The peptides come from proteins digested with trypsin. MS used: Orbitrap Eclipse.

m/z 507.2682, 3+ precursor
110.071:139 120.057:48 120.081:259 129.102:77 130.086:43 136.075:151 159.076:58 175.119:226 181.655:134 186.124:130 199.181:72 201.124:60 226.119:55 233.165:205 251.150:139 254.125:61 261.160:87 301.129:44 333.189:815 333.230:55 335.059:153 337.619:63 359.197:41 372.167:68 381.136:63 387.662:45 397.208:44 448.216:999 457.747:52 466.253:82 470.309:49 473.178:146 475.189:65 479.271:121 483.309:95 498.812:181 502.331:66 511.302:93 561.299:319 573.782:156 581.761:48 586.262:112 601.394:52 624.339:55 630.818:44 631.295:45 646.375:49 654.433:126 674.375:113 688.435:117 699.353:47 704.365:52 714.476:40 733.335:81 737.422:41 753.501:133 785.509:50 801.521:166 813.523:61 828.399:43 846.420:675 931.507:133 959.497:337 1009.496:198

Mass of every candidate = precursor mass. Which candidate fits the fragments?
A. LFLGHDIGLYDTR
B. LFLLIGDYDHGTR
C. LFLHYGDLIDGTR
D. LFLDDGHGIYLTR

LFLHYGDLIDGTR, option C. The matched b and y ions number 3 for A, 4 for B, 11 for C and 3 for D.

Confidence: 99%
Fragment annotation:
| m/z | ion |
|---|---|
| 448.216 | y4 |
| 333.189 | y3 |
| 846.420 | b7 |
| 959.497 | b8 |
| 561.299 | y5 |
| 120.081 | immonium F |
| 175.119 | y1 |
| 233.165 | a2 |
| 1009.496 | y9 |
| 573.782 | y10++ |
| 136.075 | immonium Y |
| 473.178 | int(HYGD) |
| 251.150 | int(LH) |
| 110.071 | immonium H |
| 931.507 | a8 |
| 674.375 | b5 |
| 483.309 | a4 |
| 511.302 | b4 |
| 261.160 | b2 |
| 159.076 | int(GT) |
| 646.375 | a5 |
| 301.129 | int(HY) |
| 828.399 | b7-H2O |